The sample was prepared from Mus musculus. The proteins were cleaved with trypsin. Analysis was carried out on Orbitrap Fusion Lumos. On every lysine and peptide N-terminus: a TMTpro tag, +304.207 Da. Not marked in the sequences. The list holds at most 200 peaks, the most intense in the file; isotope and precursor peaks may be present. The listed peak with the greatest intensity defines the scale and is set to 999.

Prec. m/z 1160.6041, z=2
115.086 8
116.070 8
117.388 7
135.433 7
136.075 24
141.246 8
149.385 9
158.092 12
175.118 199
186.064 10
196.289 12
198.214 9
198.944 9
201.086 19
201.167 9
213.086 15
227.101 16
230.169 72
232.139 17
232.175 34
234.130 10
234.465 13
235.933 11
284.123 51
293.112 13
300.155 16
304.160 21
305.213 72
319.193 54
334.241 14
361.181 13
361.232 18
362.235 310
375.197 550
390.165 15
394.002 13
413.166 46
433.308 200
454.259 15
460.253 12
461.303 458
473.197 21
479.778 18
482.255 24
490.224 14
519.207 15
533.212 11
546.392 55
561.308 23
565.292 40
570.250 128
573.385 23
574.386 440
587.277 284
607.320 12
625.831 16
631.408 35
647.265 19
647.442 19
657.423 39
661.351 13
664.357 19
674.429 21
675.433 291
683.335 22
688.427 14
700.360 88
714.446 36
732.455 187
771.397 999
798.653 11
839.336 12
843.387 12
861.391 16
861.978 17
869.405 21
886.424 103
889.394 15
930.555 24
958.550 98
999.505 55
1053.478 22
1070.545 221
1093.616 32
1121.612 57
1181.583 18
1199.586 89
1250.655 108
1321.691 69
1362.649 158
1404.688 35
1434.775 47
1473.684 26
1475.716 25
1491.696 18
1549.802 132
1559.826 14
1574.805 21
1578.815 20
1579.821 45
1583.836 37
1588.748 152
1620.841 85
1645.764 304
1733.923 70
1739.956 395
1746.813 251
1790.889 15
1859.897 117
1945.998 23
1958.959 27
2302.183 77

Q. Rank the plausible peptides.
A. GVLTGPEYEALDALPDAER
Probability: 0.99

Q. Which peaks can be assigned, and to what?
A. y1 (175.118), y2 (304.160), y3 (375.197), y4 (490.224), y5 (587.277), y6 (700.360), y7 (771.397), y8 (886.424), y9 (999.505), y10 (1070.545), y11 (1199.586), y12 (1362.649), y13 (1491.696), y14 (1588.748), y15 (1645.764), y16 (1746.813), y17 (1859.897), y18 (1958.959), b1 (362.235), b2 (461.303), b3 (574.386), b4 (675.433), b5 (732.455), b7 (958.550), b8 (1121.612), b9 (1250.655), b10 (1321.691), b11 (1434.775), b12 (1549.802), b13 (1620.841), b14 (1733.923), b16 (1945.998), y1-NH3 (158.092), y4-NH3 (473.197), y5-NH3 (570.250), y6-NH3 (683.335), y8-NH3 (869.405), y11-H2O (1181.583), y13-H2O (1473.684), b4-H2O (657.423), b5-H2O (714.446), a1 (334.241), a2 (433.308), a3 (546.392), a4 (647.442), a7 (930.555), a8 (1093.616), internal EA (201.086), internal PD (213.086), internal PE (227.101), internal GPE (284.123), internal EY (293.112), internal ALD (300.155), internal PEY (390.165), internal PDAE (413.166), internal PEYE (519.207), Imm-Y (136.075), whole tag (305.213)

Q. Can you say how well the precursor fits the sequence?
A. The theoretical m/z is 1160.6032, which gives an error of +0.8 ppm.